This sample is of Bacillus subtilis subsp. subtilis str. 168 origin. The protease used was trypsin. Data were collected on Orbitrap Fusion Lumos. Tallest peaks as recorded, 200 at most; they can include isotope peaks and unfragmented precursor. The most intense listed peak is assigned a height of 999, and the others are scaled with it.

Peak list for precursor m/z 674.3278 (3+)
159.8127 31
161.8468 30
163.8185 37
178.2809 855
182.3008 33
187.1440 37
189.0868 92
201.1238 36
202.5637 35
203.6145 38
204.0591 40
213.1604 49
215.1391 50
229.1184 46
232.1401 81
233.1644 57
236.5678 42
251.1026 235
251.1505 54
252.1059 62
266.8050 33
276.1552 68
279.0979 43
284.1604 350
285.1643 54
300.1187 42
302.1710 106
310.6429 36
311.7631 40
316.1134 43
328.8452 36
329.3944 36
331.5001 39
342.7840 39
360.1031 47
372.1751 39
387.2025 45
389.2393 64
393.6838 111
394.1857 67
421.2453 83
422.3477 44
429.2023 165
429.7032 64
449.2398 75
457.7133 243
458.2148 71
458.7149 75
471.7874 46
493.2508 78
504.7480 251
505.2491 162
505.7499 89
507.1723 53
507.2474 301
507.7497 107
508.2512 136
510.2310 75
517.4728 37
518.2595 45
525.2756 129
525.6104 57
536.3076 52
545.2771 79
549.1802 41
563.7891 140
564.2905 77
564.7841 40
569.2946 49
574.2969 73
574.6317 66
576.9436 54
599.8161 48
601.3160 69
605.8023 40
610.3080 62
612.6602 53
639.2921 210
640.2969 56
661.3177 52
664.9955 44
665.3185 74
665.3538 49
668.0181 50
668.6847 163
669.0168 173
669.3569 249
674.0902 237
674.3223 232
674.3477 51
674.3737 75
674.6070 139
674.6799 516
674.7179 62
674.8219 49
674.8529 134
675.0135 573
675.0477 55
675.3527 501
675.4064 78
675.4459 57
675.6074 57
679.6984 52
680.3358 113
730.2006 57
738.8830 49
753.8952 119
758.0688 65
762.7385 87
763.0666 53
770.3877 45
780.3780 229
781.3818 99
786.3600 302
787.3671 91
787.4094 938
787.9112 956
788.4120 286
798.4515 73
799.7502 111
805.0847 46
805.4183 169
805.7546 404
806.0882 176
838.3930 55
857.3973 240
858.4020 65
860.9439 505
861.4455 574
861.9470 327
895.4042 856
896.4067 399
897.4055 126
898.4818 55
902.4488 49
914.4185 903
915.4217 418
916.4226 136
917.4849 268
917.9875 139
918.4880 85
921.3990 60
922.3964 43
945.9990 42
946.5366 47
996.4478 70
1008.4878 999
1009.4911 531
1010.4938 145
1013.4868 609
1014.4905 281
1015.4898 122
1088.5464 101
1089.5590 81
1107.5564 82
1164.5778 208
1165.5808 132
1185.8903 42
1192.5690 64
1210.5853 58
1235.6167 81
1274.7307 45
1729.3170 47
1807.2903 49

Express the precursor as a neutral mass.
Multiplying (m/z − 1.00728) by 3 gives a neutral mass of 2019.962 Da.

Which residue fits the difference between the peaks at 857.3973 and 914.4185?
The gap comes to 57.0212. The residue that fits is glycine (G), residue mass 57.0215.

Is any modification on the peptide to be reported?
None to report.

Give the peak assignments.
276.1552 is y2, 389.2393 is y3, 536.3076 is y4, 665.3538 is y5, 780.3780 is y6, 895.4042 is y7, 1008.4878 is y8, 504.7480 is y8^2+, 1107.5564 is y9, 1164.5778 is y10, 1235.6167 is y11, 251.1505 is b2, 639.2921 is b5, 786.3600 is b6, 393.6838 is b6^2+, 857.3973 is b7, 429.2023 is b7^2+, 914.4185 is b8, 457.7133 is b8^2+, 1013.4868 is b9, 507.2474 is b9^2+, 563.7891 is b10^2+, 545.2771 is y9-H2O^2+, 201.1238 is internal ID-CO, 213.1604 is internal VI, 229.1184 is internal ID, 360.1031 is internal DDE, 507.1723 is internal DDEF, 394.1857 is b6^2+ iso1, 429.7032 is b7^2+ iso1, 458.2148 is b8^2+ iso1, 458.7149 is b8^2+ iso2, 505.2491 is y8^2+ iso1, 505.7499 is y8^2+ iso2, 507.7497 is b9^2+ iso1, 508.2512 is b9^2+ iso2, 564.2905 is b10^2+ iso1, 640.2969 is b5 iso1, 781.3818 is y6 iso1, 787.3671 is b6 iso1, 858.4020 is b7 iso1, 896.4067 is y7 iso1, 897.4055 is y7 iso2, 915.4217 is b8 iso1, 916.4226 is b8 iso2, 1009.4911 is y8 iso1, 1010.4938 is y8 iso2, 1014.4905 is b9 iso1, 1015.4898 is b9 iso2, 1165.5808 is y10 iso1

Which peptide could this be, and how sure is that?
HIQEMFAGVIDDEFIEK
Confidence: secure

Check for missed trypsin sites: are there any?
Missed cleavages: none.

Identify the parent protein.
Heme-based aerotactic transducer HemAT (hemAT, O07621), residues 99 to 115.